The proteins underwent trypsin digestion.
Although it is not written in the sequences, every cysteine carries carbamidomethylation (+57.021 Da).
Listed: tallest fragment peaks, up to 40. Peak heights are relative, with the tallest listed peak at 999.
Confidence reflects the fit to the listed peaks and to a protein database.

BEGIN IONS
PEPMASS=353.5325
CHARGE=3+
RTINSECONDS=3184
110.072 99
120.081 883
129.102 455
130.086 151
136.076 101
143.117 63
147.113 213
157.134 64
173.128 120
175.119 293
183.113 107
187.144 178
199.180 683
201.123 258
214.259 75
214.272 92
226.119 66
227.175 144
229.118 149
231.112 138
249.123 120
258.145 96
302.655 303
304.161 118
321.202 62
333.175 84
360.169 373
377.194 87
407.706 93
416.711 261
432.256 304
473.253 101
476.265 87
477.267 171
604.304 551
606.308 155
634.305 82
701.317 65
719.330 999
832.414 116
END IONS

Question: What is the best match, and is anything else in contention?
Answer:
1. LLLDGDKER: very high

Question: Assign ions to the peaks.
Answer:
y(1)	175.119
y(2)	304.161
y(3)	432.256
y(5)	604.304
y(5)++	302.655
y(6)	719.330
y(6)++	360.169
y(7)	832.414
y(7)++	416.711
y(8)++	473.253
b(2)	227.175
y(6)-H2O	701.317
y(7)-H2O++	407.706
a(2)	199.180
internal-LD-CO	201.123
internal-LD	229.118
internal-KE	258.145